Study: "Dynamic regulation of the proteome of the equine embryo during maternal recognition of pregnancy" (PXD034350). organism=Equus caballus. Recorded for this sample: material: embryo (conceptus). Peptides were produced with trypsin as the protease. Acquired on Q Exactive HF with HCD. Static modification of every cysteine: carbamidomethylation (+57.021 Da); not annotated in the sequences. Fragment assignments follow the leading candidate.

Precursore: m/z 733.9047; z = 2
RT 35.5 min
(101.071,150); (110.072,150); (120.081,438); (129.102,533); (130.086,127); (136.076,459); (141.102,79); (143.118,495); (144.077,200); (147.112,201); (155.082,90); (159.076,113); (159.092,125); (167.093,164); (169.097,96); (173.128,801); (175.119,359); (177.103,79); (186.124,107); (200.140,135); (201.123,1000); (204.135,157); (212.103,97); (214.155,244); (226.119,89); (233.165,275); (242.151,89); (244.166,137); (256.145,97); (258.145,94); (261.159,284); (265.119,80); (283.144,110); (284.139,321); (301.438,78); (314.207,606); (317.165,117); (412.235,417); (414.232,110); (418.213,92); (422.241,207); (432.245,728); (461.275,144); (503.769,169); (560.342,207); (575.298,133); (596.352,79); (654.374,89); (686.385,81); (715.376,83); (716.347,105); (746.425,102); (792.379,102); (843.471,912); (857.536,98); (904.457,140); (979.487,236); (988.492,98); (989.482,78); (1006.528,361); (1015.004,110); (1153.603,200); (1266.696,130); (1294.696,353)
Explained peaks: y1 at 147.112, y4 at 432.245, y5 at 560.342, y6 at 746.425, y7 at 843.471, y7(2+) at 422.241, y8 at 1006.528, y8(2+) at 503.769, y9 at 1153.603, y10 at 1266.696, b2 at 201.123, b3 at 314.207, b4 at 461.275, y1-H2O at 129.102, y1-NH3 at 130.086, y4-H2O at 414.232, a2 at 173.128, internal-LF-CO at 233.165, internal-PW-CO at 256.145, internal-LF at 261.159, internal-PW at 284.139, internal-PWK at 412.235, internal-YPWK at 575.298, imm F at 120.081, imm Y at 136.076, imm W at 159.092
Putative peptide: TVLFYPWKPTSK (0.99)
Chemical formula: C73H107N15O17 | Precursor error: -1.4 ppm | Share of listed intensity explained: 63% | From protein: Beta-mannosidase (MANBA, A0A9L0TSA5) | Residues: 856-867 | Species: Equus caballus | Precursor neutral mass: 1465.795 Da